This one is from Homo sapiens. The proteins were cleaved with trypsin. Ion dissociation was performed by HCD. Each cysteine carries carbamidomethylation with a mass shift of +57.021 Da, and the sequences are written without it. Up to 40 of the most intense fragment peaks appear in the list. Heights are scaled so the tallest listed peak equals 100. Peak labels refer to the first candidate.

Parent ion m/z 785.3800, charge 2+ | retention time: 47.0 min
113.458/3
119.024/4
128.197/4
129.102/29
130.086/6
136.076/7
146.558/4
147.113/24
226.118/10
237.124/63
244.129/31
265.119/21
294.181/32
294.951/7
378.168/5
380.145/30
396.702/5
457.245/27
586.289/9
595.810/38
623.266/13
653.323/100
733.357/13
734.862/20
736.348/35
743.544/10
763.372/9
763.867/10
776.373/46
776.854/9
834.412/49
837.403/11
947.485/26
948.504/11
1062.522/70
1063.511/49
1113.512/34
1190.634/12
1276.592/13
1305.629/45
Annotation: y1 147.113; y2 294.181; y3 457.245; y4 586.289; y5 733.357; y6 834.412; y7 947.485; y8 1062.522; y9++ 595.810; y10 1305.629; y10++ 653.323; y11++ 734.862; b2 265.119; b3 380.145; b5 623.266; b6 736.348; b7 837.403; b9 1113.512; b10 1276.592; y1-H2O 129.102; y1-NH3 130.086; a2 237.124; p-H2O++ 776.373; p-NH3++ 776.854; int. DK 244.129; int. TFQ(+0.98) 378.168; imm Y 136.076
Leading candidate: TYDKDITFQ(+0.98)YFK
Chance of being right: 99%
Formula: C75H104N14O23
Share of listed intensity explained: 85%
Cleavages seen: 11 of 11
Protein match: Calcipressin-1 (RCAN1, P53805)
Position in protein: 93-104
Species: Homo sapiens
Observed mass: 1568.745 Da